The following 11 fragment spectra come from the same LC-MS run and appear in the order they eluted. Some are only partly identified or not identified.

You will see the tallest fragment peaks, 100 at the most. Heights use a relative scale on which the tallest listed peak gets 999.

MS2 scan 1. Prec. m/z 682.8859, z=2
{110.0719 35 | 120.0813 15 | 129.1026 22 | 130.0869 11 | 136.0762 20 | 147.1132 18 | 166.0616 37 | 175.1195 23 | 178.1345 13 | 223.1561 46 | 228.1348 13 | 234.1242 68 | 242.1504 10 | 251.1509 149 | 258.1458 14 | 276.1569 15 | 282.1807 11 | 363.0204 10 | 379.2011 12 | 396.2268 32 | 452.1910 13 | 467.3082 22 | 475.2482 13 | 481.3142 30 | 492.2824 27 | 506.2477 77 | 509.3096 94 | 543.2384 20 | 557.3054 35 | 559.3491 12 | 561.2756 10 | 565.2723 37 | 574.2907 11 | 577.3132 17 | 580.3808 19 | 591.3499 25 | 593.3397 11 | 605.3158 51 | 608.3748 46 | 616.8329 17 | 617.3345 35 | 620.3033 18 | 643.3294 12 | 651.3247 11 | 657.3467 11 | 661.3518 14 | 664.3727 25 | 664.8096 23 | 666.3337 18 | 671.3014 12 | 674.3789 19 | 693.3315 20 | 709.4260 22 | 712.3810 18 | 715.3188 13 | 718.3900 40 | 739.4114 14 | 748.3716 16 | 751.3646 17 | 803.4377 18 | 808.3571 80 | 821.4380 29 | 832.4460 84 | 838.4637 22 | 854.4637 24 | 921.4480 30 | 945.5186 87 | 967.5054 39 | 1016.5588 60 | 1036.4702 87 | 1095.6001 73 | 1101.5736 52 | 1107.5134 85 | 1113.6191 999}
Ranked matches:
* LHPALNLVTEEK at M+1 (prob. 99%)
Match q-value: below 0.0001 | Protein match: AMP-binding enzyme domain-containing protein (BN1205_004020, B9QDD7)
Peak assignments: 147.1132 = y1, 276.1569 = y2, 506.2477 = y4, 605.3158 = y5, 718.3900 = y6, 832.4460 = y7, 945.5186 = y8, 1016.5588 = y9, 1113.6191 = y10, 557.3054 = y10^2, 251.1509 = b2, 129.1026 = y1-H2O, 130.0869 = y1-NH3, 258.1458 = y2-H2O, 1095.6001 = y10-H2O, 616.8329 = y11-H2O^2, 617.3345 = y11-NH3^2, 223.1561 = a2, 228.1348 = internal LN, 282.1807 = internal PAL, 396.2268 = internal PALN, 509.3096 = internal PALNL, 608.3748 = internal PALNLV, 110.0719 = H immonium

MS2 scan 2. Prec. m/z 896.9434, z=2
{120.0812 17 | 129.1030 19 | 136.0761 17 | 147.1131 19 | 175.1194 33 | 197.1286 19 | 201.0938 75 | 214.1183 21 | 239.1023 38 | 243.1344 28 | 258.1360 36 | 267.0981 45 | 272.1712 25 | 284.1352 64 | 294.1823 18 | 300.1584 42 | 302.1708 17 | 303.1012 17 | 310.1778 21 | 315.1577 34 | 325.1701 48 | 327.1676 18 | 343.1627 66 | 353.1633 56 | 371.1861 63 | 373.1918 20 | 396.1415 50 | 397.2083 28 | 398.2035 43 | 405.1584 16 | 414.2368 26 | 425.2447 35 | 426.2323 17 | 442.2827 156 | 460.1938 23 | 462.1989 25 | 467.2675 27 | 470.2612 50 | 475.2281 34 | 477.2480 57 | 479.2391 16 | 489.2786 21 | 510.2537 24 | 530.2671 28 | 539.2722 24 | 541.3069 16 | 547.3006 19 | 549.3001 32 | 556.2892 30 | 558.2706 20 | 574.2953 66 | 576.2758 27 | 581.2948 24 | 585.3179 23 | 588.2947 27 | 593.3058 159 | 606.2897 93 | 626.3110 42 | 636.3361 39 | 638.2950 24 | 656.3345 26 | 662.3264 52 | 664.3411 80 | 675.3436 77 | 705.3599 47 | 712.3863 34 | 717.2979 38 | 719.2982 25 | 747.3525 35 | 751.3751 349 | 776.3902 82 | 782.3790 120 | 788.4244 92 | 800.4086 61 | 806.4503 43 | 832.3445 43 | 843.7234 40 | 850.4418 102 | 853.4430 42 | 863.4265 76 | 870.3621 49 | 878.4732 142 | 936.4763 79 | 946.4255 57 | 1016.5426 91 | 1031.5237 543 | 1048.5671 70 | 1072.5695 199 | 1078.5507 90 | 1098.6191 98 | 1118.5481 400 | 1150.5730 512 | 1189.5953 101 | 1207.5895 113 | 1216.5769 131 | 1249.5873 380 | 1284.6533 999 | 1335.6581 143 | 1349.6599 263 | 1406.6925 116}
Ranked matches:
* AAAEVVMSPASAVEAC[Carbamidomethyl]VK at M+3 (prob. 90%)
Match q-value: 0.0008
Peak assignments: 147.1131 = y1, 477.2480 = y4, 606.2897 = y5, 705.3599 = y6, 776.3902 = y7, 863.4265 = y8, 1031.5237 = y10, 1118.5481 = y11, 1249.5873 = y12, 214.1183 = b3, 343.1627 = b4, 129.1030 = y1-H2O, 327.1676 = internal PASA, 426.2323 = internal PASAV

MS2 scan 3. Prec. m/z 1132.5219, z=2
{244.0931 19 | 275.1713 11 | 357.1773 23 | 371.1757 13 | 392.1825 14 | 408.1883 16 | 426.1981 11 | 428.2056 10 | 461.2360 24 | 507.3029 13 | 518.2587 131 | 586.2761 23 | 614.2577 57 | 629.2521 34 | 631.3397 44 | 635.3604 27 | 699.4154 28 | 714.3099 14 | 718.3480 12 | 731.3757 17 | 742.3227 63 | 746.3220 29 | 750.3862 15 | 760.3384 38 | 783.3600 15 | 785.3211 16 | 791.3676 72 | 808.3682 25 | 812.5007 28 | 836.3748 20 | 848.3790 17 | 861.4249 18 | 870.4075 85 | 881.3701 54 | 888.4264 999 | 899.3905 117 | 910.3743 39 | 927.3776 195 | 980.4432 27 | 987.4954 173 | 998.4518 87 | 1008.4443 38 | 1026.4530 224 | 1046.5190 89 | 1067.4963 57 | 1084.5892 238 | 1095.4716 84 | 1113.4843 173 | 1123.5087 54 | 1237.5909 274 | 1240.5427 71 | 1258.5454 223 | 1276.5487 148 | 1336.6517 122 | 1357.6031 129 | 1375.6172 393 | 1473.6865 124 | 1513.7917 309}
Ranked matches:
* ENLC[Carbamidomethyl]LC[Carbamidomethyl]HVSYVPC[Carbamidomethyl]IGGEQK at M+1 (prob. 99%)
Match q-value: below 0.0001 | Protein match: CTP synthase (BN1205_105030, B6KVB6)
Peak assignments: 275.1713 = y2, 461.2360 = y4, 518.2587 = y5, 631.3397 = y6, 791.3676 = y7, 888.4264 = y8, 987.4954 = y9, 1237.5909 = y11, 1336.6517 = y12, 1067.4963 = y18^2, 244.0931 = b2, 357.1773 = b3, 927.3776 = b7, 1026.4530 = b8, 1113.4843 = b9, 1276.5487 = b10, 1375.6172 = b11, 870.4075 = y8-H2O, 808.3682 = y14-H2O^2, 1008.4443 = b8-H2O, 1095.4716 = b9-H2O, 1258.5454 = b10-H2O, 1357.6031 = b11-H2O, 899.3905 = a7, 998.4518 = a8, 1123.5087 = parent-NH3^2, 371.1757 = internal PC[Carbamidomethyl]I, 614.2577 = internal PC[Carbamidomethyl]IGGE

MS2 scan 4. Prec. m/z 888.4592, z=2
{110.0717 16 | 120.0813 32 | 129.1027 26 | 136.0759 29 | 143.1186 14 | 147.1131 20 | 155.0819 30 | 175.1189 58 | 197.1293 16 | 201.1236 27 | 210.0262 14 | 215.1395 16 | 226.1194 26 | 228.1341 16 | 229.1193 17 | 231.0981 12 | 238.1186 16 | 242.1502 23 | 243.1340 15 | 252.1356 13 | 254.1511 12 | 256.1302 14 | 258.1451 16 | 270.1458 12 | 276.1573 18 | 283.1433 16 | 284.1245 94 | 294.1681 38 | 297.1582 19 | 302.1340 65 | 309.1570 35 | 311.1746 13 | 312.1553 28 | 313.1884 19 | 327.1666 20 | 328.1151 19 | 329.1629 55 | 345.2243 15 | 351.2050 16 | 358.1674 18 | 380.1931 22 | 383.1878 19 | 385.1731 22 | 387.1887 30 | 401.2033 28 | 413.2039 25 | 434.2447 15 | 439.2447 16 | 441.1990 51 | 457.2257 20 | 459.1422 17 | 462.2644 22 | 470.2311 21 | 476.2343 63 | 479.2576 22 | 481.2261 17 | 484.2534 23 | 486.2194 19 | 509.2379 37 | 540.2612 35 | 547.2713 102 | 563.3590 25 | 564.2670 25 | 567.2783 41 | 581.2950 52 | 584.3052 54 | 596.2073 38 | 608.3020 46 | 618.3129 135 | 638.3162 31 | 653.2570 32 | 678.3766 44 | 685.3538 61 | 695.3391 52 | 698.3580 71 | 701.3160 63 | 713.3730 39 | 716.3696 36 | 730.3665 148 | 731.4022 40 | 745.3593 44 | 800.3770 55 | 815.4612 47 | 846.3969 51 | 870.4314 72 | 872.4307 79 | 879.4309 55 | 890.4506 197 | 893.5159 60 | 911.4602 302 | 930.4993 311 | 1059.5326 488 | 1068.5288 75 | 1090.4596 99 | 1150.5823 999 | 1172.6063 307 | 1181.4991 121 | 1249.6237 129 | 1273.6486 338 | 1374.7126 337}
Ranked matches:
* ATEVTTLEAQLAAAEEK at M+1 (prob. 99%)
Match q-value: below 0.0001
Peak assignments: 147.1131 = y1, 276.1573 = y2, 476.2343 = y4, 547.2713 = y5, 618.3129 = y6, 731.4022 = y7, 930.4993 = y9, 1059.5326 = y10, 1172.6063 = y11, 1273.6486 = y12, 1374.7126 = y13, 302.1340 = b3, 401.2033 = b4, 716.3696 = b7, 129.1027 = y1-H2O, 258.1451 = y2-H2O, 387.1887 = y3-H2O, 713.3730 = y7-H2O, 155.0819 = b2-H2O, 284.1245 = b3-H2O, 383.1878 = b4-H2O, 698.3580 = b7-H2O, 879.4309 = parent-NH3^2, 313.1884 = internal AQL

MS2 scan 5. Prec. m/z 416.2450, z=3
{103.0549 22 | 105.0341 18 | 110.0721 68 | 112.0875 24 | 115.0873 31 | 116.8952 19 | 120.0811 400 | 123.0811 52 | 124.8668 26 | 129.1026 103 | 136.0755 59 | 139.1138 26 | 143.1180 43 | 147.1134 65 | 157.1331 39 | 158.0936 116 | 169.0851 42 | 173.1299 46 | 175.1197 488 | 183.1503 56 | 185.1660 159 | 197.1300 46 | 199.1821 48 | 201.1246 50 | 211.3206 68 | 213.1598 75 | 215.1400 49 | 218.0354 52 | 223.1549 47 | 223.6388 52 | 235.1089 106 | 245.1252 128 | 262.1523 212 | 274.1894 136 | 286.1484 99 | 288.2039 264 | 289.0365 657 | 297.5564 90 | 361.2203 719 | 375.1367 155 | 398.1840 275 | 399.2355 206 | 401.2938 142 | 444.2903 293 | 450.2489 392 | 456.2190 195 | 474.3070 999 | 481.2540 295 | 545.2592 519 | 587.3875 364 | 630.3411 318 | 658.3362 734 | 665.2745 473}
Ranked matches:
* M[Oxidation]IHFLLLVSR at M+2 (prob. 95%)
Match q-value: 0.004 | Protein match: AP complex subunit sigma (BN1205_017660, B9PHV7)
Peak assignments: 175.1197 = y1, 262.1523 = y2, 361.2203 = y3, 474.3070 = y4, 587.3875 = y5, 398.1840 = b3, 545.2592 = b4, 658.3362 = b5, 158.0936 = y1-NH3, 245.1252 = y2-NH3, 197.1300 = b2-CH4SO, 481.2540 = b4-CH4SO, 630.3411 = a5, 185.1660 = internal LV-CO, 213.1598 = internal LV, 110.0721 = H immonium, 112.0875 = R-NH3 immonium, 120.0811 = F immonium

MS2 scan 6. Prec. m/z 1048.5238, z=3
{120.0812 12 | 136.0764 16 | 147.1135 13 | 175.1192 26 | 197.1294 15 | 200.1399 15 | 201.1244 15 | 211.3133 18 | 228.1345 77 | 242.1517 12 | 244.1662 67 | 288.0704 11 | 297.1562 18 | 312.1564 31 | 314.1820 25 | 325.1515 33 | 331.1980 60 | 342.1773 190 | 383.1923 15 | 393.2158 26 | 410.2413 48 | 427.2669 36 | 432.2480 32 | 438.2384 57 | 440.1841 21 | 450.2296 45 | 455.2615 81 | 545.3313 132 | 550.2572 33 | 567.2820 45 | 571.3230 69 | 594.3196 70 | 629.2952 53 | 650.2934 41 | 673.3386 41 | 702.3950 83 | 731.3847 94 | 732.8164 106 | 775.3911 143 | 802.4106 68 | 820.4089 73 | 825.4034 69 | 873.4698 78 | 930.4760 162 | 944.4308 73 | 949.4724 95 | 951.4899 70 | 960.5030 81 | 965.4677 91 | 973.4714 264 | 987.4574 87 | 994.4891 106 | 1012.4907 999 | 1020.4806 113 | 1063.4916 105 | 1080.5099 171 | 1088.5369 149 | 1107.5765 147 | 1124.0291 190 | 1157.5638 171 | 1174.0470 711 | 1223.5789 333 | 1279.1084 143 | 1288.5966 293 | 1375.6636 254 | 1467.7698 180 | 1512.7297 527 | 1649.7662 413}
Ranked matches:
* LNNLLEVTAQYAYHHNESATAAADLTSPK at M+1 (prob. 98%)
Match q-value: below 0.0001 | Protein match: Heat shock protein 90, putative (BN1205_014980, A0A0F7UMP6)
Peak assignments: 147.1135 = y1, 244.1662 = y2, 331.1980 = y3, 432.2480 = y4, 545.3313 = y5, 731.3847 = y7, 873.4698 = y9, 1375.6636 = y14, 1512.7297 = y15, 1649.7662 = y16, 825.4034 = y16^2, 1174.0470 = y22^2, 1223.5789 = y23^2, 228.1345 = b2, 342.1773 = b3, 455.2615 = b4, 1279.1084 = y24-H2O^2, 325.1515 = b3-NH3, 438.2384 = b4-NH3, 200.1399 = a2, 314.1820 = a3, 427.2669 = a4, 201.1244 = internal VT, 136.0764 = Y immonium

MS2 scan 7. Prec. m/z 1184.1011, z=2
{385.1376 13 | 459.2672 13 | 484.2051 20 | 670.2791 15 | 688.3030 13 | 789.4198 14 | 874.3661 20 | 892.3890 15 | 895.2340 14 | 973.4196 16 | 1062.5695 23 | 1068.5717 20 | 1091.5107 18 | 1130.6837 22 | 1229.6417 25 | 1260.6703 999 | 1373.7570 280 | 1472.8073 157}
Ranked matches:
* DEGTVGEGFVIPTQVNYVGLGGR at M+3 (prob. 60%)
Peak assignments: 459.2672 = y5, 1062.5695 = y10, 1260.6703 = y12, 1373.7570 = y13, 385.1376 = b4-H2O, 484.2051 = b5-H2O, 874.3661 = b9-H2O, 973.4196 = b10-H2O

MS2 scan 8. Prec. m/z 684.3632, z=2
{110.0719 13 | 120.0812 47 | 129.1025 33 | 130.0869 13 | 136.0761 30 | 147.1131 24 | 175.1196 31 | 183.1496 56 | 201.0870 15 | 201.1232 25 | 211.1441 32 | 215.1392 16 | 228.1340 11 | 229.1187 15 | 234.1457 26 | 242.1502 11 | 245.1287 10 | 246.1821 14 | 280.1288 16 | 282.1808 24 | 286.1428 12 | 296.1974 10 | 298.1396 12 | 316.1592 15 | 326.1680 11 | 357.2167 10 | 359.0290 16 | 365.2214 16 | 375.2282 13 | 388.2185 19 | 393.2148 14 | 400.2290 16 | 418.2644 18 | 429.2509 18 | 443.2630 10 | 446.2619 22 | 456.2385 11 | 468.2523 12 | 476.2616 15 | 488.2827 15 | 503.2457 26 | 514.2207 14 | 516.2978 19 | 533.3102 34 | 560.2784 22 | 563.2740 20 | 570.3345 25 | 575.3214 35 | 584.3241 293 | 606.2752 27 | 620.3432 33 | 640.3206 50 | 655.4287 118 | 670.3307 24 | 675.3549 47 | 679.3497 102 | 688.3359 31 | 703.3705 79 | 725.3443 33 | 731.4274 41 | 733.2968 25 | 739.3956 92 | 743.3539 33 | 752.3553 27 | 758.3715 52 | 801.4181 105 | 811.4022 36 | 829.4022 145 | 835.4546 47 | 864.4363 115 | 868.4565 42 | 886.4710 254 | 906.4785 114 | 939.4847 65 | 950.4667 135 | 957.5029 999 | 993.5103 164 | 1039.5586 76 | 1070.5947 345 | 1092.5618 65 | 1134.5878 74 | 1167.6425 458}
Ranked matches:
* EAPIAFVAELASK with a sodium ion in place of a proton (+21.982 Da); the site is not settled (prob. 90%)
Protein match: Protein disulfide-isomerase (BN1205_009420, A0A0F7UU04)
Peak assignments: 147.1131 = y1, 234.1457 = y2, 418.2644 = y4, 640.3206 = y6, 739.3956 = y7, 886.4710 = y8, 957.5029 = y9, 1070.5947 = y10, 1167.6425 = y11, 584.3241 = y11^2, 201.0870 = b2, 298.1396 = b3, 950.4667 = b9, 1134.5878 = b11, 129.1025 = y1-H2O, 130.0869 = y1-NH3, 868.4565 = y8-H2O, 939.4847 = y9-H2O, 575.3214 = y11-H2O^2, 280.1288 = b3-H2O, 393.2148 = b4-H2O, 675.3549 = parent-H2O^2, 183.1496 = internal PI-CO, 211.1441 = internal PI, 282.1808 = internal API, 429.2509 = internal PIAF, 120.0812 = F immonium

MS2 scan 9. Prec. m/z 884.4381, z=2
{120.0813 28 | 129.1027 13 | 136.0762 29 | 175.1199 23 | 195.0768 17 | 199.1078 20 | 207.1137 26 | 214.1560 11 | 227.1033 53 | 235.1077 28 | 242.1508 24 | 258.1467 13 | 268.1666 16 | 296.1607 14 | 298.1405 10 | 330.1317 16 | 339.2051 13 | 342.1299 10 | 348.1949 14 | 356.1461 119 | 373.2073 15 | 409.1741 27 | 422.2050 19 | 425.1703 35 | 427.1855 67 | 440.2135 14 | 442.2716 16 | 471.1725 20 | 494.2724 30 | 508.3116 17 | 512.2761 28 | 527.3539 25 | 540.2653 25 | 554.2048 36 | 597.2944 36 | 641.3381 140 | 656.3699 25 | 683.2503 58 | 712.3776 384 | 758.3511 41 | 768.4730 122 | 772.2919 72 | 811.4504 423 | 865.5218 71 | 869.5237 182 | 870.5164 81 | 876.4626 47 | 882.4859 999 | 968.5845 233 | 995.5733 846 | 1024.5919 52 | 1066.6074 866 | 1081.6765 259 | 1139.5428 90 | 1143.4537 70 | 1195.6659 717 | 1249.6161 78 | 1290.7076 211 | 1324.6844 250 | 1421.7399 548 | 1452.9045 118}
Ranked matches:
* ETDPEEALAVAFFATR at M+1 (prob. 99%)
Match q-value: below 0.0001 | Protein match: WD domain, G-beta repeat-containing protein (BN1205_094390, B6KA99)
Peak assignments: 175.1199 = y1, 494.2724 = y4, 641.3381 = y5, 712.3776 = y6, 811.4504 = y7, 882.4859 = y8, 995.5733 = y9, 1066.6074 = y10, 1195.6659 = y11, 1324.6844 = y12, 1421.7399 = y13, 772.2919 = b7, 425.1703 = b4-H2O, 554.2048 = b5-H2O, 683.2503 = b6-H2O, 199.1078 = internal PE-CO, 227.1033 = internal PE, 242.1508 = internal AVA, 330.1317 = internal EEA, 342.1299 = internal DPE, 356.1461 = internal PEE, 427.1855 = internal PEEA, 471.1725 = internal DPEE, 540.2653 = internal PEEAL, 120.0813 = F immonium

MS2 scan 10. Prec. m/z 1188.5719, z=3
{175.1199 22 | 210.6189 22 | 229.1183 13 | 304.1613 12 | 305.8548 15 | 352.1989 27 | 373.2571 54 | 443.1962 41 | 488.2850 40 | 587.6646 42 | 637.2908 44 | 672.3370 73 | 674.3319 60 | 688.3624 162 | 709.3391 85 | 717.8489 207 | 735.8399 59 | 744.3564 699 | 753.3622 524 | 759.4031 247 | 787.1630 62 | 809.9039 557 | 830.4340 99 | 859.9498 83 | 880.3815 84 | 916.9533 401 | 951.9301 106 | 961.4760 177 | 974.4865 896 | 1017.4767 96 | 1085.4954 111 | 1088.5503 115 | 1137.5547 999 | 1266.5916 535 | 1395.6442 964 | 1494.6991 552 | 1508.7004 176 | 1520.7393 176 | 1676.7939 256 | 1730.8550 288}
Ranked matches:
* TLHAGITHENLC[Carbamidomethyl]SAIVDSFVEEYGSAAAEDVVR at M+3 (prob. 99%)
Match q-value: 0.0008 | Protein match: lipoate--protein ligase (BN1205_019270, V4ZW02)
Peak assignments: 175.1199 = y1, 373.2571 = y3, 488.2850 = y4, 688.3624 = y6, 759.4031 = y7, 830.4340 = y8, 974.4865 = y10, 1137.5547 = y11, 1266.5916 = y12, 1395.6442 = y13, 1494.6991 = y14, 352.1989 = b3, 674.3319 = b12^2, 717.8489 = b13^2, 753.3622 = b14^2, 809.9039 = b15^2, 916.9533 = b17^2, 709.3391 = b13-NH3^2, 744.3564 = b14-H2O^2, 229.1183 = internal VE

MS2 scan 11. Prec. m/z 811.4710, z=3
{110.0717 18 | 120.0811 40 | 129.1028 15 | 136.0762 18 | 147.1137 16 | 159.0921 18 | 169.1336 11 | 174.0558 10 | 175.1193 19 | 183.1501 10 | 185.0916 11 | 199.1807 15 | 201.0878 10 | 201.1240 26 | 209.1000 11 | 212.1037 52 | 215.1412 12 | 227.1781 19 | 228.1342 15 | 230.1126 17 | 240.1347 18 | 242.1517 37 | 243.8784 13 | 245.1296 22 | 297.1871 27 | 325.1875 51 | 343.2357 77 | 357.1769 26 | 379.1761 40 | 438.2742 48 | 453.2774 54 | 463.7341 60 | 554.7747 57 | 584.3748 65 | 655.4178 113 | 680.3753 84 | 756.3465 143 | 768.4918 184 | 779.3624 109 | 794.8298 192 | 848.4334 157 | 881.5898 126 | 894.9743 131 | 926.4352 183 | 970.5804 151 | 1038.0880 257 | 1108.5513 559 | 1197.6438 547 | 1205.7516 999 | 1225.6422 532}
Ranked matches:
* C[Carbamidomethyl]DRPVQLGLSVPNLLLALQPVK at M+2 (prob. 90%)
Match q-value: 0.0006 | Protein match: DNA sliding clamp PCNA (BN1205_011200, B9PV46)
Peak assignments: 147.1137 = y1, 343.2357 = y3, 584.3748 = y5, 655.4178 = y6, 768.4918 = y7, 881.5898 = y8, 1205.7516 = y11, 756.3465 = b6, 926.4352 = b8, 463.7341 = b8^2, 1225.6422 = b11, 129.1028 = y1-H2O, 1108.5513 = b10-H2O, 554.7747 = b10-H2O^2, 1197.6438 = a11, 199.1807 = internal LL-CO, 201.1240 = internal LS, 212.1037 = internal PN, 227.1781 = internal LL, 228.1342 = internal VQ, 242.1517 = internal QL, 325.1875 = internal PVQ, 438.2742 = internal PVQL

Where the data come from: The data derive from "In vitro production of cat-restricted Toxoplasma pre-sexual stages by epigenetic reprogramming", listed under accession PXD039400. Species in the dataset: Homo sapiens and Toxoplasma gondii RH. Recorded for this sample: strain: RH AP2XII-1 mAID / AP2XI-2 mAID; material: infected human foreskin fibroblast cells; genotype: AP2XII-1 and AP2XI-2 conditional double knockdown (auxin-inducible degron); treatment: indole-3-acetic acid (AP2 depletion); time: 48 h; medium: DMEM with 10% fetal bovine serum. The protein sample was treated with trypsin for digestion. The peptides were measured on Q Exactive HF.